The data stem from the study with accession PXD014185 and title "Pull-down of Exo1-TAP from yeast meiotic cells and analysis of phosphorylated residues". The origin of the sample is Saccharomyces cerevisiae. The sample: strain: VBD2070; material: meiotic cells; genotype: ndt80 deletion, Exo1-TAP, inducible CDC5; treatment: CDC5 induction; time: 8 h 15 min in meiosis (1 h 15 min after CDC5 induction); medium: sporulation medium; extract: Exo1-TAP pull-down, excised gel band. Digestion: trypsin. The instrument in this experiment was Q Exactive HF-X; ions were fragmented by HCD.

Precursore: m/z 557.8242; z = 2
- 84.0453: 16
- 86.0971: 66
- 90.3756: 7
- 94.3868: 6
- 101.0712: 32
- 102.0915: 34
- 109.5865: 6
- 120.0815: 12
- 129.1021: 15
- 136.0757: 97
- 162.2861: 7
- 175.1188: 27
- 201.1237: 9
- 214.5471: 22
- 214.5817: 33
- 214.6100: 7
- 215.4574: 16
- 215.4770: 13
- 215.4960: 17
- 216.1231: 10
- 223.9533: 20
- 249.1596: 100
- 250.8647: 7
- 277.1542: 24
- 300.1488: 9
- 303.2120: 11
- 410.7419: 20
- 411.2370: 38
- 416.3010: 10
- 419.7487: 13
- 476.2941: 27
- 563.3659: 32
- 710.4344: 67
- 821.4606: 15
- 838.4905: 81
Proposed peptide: YLQFFIKR
Probability correct: 99%
Modified residues: none; Chemical formula: C56H83N13O11; Mass error: +0.3 ppm; Share of listed intensity explained: 72%; Bonds covered: 7 of 7; Observed mass: 1113.634 Da
Annotated peaks: 84.05: imm(Q-NH3), 86.10: imm(L/I), 101.07: imm(Q), 120.08: imm(F), 136.08: imm(Y), 175.12: y1, 249.16: a2, 277.15: b2, 303.21: y2, 411.24: y6-NH3 2+, 416.30: y3, 419.75: y6 2+, 476.29: y7 2+, 563.37: y4, 710.43: y5, 821.46: y6-NH3, 838.49: y6